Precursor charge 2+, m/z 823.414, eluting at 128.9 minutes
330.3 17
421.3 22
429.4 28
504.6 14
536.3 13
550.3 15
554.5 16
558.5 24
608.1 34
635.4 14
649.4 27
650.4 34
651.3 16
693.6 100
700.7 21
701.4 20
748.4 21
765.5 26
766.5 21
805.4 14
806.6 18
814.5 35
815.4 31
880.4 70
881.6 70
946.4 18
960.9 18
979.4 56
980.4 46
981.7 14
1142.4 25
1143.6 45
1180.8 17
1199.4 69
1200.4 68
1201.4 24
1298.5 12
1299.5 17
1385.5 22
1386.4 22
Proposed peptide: FISVGYVDNTEFVR
Probability correct: 99%
Alternatives: none
Mods: none | Elemental formula: C76H112N18O23 | Matched intensity: 53% | Backbone bonds with an ion: 9 of 13 | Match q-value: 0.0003
Fragment ions: {"330.3": "b3-18", "421.3": "y3", "429.4": "b4-18", "550.3": "y4", "649.4": "b6-18", "693.6": "y12^2+", "748.4": "b7-18 or y6-17", "765.5": "y6", "814.5": "precursor-18^2+", "880.4": "y7", "881.6": "b8", "979.4": "y8", "1142.4": "y9", "1199.4": "y10", "1298.5": "y11", "1385.5": "y12", "1386.4": "y12 M+1"}

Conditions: In terms of species, the sample is from Mus musculus. Lysate methanol-precipitated, dissolved in urea, reduced with TCEP, alkylated with iodoacetamide, biotinylated proteins enriched on streptavidin beads, trypsin digested, TMT labeled and pooled; EASY PepMap RSLC C18 nanoLC on Orbitrap Fusion Tribrid. Proteolysis: trypsin. The measurements used Orbitrap Fusion as the mass spectrometer and CID for fragmentation. Fragment m/z values are accurate only to about 0.5.